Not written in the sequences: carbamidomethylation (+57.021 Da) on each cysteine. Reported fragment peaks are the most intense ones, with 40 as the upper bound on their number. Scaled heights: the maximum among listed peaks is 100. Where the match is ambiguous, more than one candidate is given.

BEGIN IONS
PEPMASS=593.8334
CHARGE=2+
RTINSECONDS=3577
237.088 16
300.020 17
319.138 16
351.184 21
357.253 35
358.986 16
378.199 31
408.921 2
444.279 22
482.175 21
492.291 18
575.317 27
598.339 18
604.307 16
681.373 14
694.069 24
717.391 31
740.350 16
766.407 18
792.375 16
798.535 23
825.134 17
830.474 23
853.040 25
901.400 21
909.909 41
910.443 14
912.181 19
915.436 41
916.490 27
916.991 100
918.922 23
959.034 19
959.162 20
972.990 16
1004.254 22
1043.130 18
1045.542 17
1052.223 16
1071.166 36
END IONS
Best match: GLWLWSSPIK
Estimated probability: 90%
Calculated monoisotopic mass: 1185.6546 Da
Precursor error: -2.0 ppm
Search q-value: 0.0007
Order not fixed by the main ion series: G1-W3, W5-S6, P8-K10
Labelled peaks: 357.253 [y3], 444.279 [y4], 717.391 [y6], 830.474 [y7]

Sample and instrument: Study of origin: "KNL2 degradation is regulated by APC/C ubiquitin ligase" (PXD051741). Sample organism: Arabidopsis thaliana. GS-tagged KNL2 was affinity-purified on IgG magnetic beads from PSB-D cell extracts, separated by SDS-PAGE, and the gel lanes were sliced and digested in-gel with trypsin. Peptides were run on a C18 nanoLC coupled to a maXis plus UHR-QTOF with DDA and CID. The sample: extract: IgG bead affinity purification, in-gel tryptic digest. The digestion used trypsin. Acquisition instrument: maXis.